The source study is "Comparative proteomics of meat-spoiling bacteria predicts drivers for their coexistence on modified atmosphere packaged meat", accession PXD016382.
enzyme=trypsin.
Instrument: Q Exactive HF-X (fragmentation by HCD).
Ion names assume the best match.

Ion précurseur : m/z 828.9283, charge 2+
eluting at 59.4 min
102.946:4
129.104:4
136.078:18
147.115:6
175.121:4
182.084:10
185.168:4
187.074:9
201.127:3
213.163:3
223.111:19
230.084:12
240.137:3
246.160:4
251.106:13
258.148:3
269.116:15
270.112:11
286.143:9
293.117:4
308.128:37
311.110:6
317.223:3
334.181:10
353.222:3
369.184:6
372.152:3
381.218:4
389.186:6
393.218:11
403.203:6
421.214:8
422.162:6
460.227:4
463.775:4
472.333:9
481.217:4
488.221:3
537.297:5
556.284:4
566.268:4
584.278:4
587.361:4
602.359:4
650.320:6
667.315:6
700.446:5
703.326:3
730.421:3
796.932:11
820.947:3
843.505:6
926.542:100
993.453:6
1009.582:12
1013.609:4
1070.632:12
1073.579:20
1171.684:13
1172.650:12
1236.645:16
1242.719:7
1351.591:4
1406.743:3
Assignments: Y immonium 136.08, y(1) 175.12, a(2) 223.11, y(2) 246.16, b(2) 251.11, b(3) 308.13, internal YM(ox) 311.11, internal YGL 334.18, a(4) 393.22, b(4)-H2O 403.20, b(4) 421.21, y(8)²⁺ 463.78, y(4) 472.33, internal GLYM(ox) 481.22, y(9)²⁺ 537.30, a(5) 556.28, b(5)-H2O 566.27, b(5) 584.28, y(5) 587.36, b(6)-CH4SO 667.32, y(6) 700.45, precursor-CH4SO²⁺ 796.93, y(8) 926.54, y(9)-CH4SO 1009.58, y(9) 1073.58, y(10)-CH4SO 1172.65, y(10) 1236.65, y(12) 1406.74
Proposed peptide: SYGLYM(ox)PELDLLAR
Match confidence: firm
Modified residues: oxidation on M6; Formula: C75H117N17O23S; Matched intensity: 63%; Measured neutral mass: 1655.842 Da; Stretches of unproven order: S1-Y2, P7-E8